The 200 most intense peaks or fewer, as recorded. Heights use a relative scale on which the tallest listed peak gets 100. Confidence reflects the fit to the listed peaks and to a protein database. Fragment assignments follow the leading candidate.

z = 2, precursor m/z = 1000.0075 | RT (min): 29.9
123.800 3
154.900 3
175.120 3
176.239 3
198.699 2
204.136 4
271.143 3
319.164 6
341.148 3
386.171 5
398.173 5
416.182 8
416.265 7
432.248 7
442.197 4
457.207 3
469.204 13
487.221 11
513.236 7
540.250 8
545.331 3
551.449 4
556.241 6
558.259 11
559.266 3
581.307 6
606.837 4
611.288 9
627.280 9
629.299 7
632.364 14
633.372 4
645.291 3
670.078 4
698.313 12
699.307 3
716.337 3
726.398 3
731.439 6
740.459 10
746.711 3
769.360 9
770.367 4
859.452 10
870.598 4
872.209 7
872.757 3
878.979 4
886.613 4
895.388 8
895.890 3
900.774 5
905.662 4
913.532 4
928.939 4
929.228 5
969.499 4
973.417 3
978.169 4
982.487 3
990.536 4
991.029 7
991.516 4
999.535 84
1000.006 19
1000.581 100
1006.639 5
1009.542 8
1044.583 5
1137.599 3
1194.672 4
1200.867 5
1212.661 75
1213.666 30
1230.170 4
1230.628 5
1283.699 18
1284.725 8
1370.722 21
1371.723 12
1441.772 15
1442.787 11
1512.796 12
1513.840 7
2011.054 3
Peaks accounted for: nothing assigned
Candidate sequences: unassigned
Measured neutral mass: 1998.000 Da

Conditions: Proteins were subjected to digestion with trypsin. The instrument was LTQ Orbitrap Elite, and the fragmentation method was HCD.